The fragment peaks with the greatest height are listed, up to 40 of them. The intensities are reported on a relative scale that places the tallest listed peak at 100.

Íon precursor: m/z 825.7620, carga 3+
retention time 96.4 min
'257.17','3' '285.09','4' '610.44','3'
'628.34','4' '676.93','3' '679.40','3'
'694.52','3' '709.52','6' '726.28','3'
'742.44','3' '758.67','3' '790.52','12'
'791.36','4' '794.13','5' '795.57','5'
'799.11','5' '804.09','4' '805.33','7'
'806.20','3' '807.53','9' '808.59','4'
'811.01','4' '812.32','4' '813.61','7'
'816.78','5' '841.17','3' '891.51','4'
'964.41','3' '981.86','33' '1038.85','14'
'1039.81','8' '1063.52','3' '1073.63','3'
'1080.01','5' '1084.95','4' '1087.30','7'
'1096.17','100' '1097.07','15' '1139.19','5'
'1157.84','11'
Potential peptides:
1) [Carbamidomethyl]-NIDNPALADIYTEHAHQVVVAK - 0.35
2) anything else - 0.65
Explained peaks:
  841.17 y15²⁺
  981.86 y18²⁺
  1038.85 y19²⁺
  1096.17 y20²⁺
  285.09 b2
  795.57 b7

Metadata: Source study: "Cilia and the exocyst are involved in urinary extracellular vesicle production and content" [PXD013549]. The analysed material came from Canis lupus familiaris. Sample conditions: strain: MDCK; material: extracellular vesicles from conditioned medium; medium: MEM with 5% exosome-depleted FBS; extract: ultracentrifugation pellet, tryptic digest. Proteolytic enzyme: trypsin. The data come from LTQ Orbitrap Elite. Low-resolution MS/MS; allow 0.5 m/z on fragment masses.